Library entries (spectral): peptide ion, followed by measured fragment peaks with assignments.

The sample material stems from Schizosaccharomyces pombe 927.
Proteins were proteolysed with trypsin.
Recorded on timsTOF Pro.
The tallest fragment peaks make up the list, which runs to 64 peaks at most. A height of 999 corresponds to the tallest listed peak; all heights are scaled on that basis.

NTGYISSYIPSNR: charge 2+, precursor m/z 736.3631
- 216.096 : 121 [b(2)]
- 238.082 : 55
- 273.118 : 106 [b(3)]
- 285.135 : 36
- 321.125 : 31
- 322.139 : 70 [int TGY]
- 332.128 : 43
- 339.149 : 32
- 342.214 : 33
- 359.170 : 35 [y(3)-NH3]
- 376.192 : 95 [y(3)]
- 391.160 : 32
- 392.254 : 35
- 408.184 : 277
- 418.173 : 94 [b(4)-H2O]
- 419.157 : 40 [b(4)-NH3]
- 436.183 : 295 [b(4)]
- 439.207 : 37
- 448.215 : 35
- 450.194 : 47
- 455.248 : 31
- 456.222 : 110 [y(4)-NH3]
- 471.185 : 44
- 473.247 : 840 [y(4)]
- 473.269 : 49
- 498.254 : 32
- 503.262 : 36
- 521.270 : 99 [a(5)]
- 531.266 : 48 [b(5)-H2O]
- 532.241 : 60 [b(5)-NH3]
- 549.266 : 39 [b(5)]
- 550.309 : 103
- 574.266 : 32
- 586.329 : 317 [y(5)]
- 592.235 : 46
- 592.825 : 35
- 653.294 : 59
- 668.262 : 51
- 687.306 : 47
- 688.291 : 60
- 717.382 : 33
- 727.362 : 33 [parent-H2O^2+]
- 749.398 : 137 [y(6)]
- 751.397 : 46
- 756.288 : 36
- 756.896 : 36
- 836.431 : 388 [y(7)]
- 844.092 : 39
- 851.352 : 55
- 869.378 : 65 [b(8)-NH3]
- 905.445 : 37 [y(8)-H2O]
- 923.459 : 999 [y(8)]
- 923.496 : 96
- 993.498 : 33
- 994.491 : 67
- 1036.552 : 128 [y(9)]
- 1037.545 : 363
- 1199.605 : 87 [y(10)]
- 1199.637 : 32
- 1256.599 : 33
- 1346.724 : 38
- 1407.709 : 92
- 1462.742 : 68
- 1641.843 : 68
Reliability: 99%

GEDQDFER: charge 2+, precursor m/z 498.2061
- 216.095 : 53
- 222.550 : 80
- 254.131 : 60
- 266.116 : 50
- 286.149 : 53 [y(2)-H2O]
- 300.419 : 63
- 302.099 : 50 [b(3)]
- 302.110 : 86
- 304.159 : 114 [y(2)]
- 304.202 : 47
- 347.154 : 53
- 359.114 : 109
- 365.159 : 50
- 366.649 : 115
- 396.168 : 47 [y(6)-H2O^2+]
- 399.520 : 52
- 401.173 : 57
- 420.666 : 50
- 428.690 : 49
- 433.220 : 66 [y(3)-H2O]
- 437.155 : 62
- 443.157 : 56
- 451.229 : 572 [y(3)]
- 461.213 : 50
- 471.683 : 54
- 500.251 : 52
- 503.298 : 49
- 515.184 : 51
- 534.254 : 49
- 536.751 : 94
- 541.284 : 55
- 545.317 : 136
- 549.225 : 65
- 549.788 : 49
- 558.298 : 121
- 566.258 : 680 [y(4)]
- 574.298 : 53
- 582.178 : 52
- 612.314 : 63
- 617.301 : 90
- 621.794 : 106
- 629.209 : 50
- 641.344 : 60
- 674.364 : 294
- 677.289 : 650 [y(5)-NH3]
- 691.336 : 56
- 694.292 : 62
- 694.318 : 648 [y(5)]
- 695.335 : 97
- 719.327 : 53
- 730.318 : 54
- 745.399 : 324
- 748.363 : 53
- 792.320 : 162 [y(6)-NH3]
- 804.286 : 210
- 804.405 : 52
- 809.345 : 999 [y(6)]
- 810.667 : 57
- 820.314 : 49
- 837.133 : 81
- 858.442 : 49
- 858.478 : 167
- 986.531 : 76
- 995.518 : 79
Reliability: 99%

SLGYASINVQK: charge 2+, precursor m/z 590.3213
- 202.131 : 90
- 215.135 : 131
- 215.142 : 57
- 251.103 : 55
- 255.109 : 62
- 257.162 : 95 [y(2)-H2O]
- 258.141 : 81 [b(3)]
- 268.088 : 80
- 298.145 : 110
- 334.855 : 76
- 338.218 : 56
- 341.179 : 112
- 362.146 : 55
- 368.209 : 56
- 374.243 : 83 [y(3)]
- 379.222 : 78
- 386.203 : 60 [int ASIN]
- 393.212 : 128
- 414.239 : 101
- 455.229 : 65
- 457.291 : 65
- 467.269 : 61
- 470.195 : 122
- 474.232 : 68 [b(5)-H2O]
- 475.134 : 59
- 481.256 : 62 [y(9)-H2O^2+]
- 484.213 : 65
- 485.232 : 74
- 488.280 : 420 [y(4)]
- 492.254 : 114 [b(5)]
- 493.204 : 63
- 500.245 : 96
- 543.255 : 76
- 547.255 : 90
- 555.323 : 57
- 566.809 : 57
- 573.278 : 107
- 573.299 : 71
- 577.296 : 62
- 588.277 : 93
- 601.369 : 365 [y(5)]
- 628.273 : 104
- 636.336 : 80
- 648.341 : 66
- 660.357 : 77
- 667.367 : 55
- 671.376 : 128 [y(6)-NH3]
- 680.333 : 132
- 680.350 : 69
- 688.342 : 66
- 688.398 : 829 [y(6)]
- 733.373 : 58
- 737.384 : 86
- 759.434 : 365 [y(7)]
- 760.438 : 504
- 831.426 : 83
- 850.468 : 80
- 902.471 : 56
- 922.496 : 307 [y(8)]
- 923.479 : 65
- 975.404 : 109
- 979.519 : 999 [y(9)]
- 979.558 : 69
- 982.512 : 109
Reliability: 99%

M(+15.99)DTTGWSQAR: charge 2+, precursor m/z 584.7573
- 232.144 : 146
- 263.070 : 122 [b(2)]
- 270.142 : 139
- 323.174 : 146
- 327.130 : 118
- 372.162 : 211
- 375.655 : 149
- 381.180 : 124
- 399.168 : 115
- 399.185 : 116
- 416.260 : 147
- 453.239 : 105
- 455.202 : 132
- 461.247 : 277 [y(4)]
- 463.720 : 132
- 478.693 : 138
- 485.258 : 109
- 494.208 : 148
- 494.660 : 112
- 497.218 : 120
- 508.287 : 153
- 509.297 : 229
- 520.782 : 175
- 531.284 : 269
- 535.736 : 113
- 542.210 : 164
- 553.282 : 133
- 575.789 : 134
- 595.320 : 141
- 595.339 : 102
- 596.322 : 555
- 623.355 : 120
- 647.325 : 159 [y(5)]
- 660.355 : 150
- 670.398 : 108
- 673.307 : 109
- 687.326 : 103 [y(6)-NH3]
- 704.349 : 766 [y(6)]
- 723.376 : 129
- 724.384 : 135
- 754.315 : 106
- 760.402 : 318
- 761.401 : 346
- 805.396 : 999 [y(7)]
- 808.393 : 160
- 843.438 : 634
- 845.426 : 167
- 852.436 : 105
- 853.414 : 438
- 854.359 : 185
- 854.364 : 109
- 855.419 : 131
- 888.438 : 157 [y(8)-H2O]
- 907.420 : 205
- 922.456 : 129
- 939.448 : 213
- 940.448 : 553
- 954.407 : 131
- 956.383 : 360
- 986.446 : 103
- 993.440 : 181
- 1031.504 : 111
- 1032.465 : 246
- 2088.038 : 232
Reliability: 99%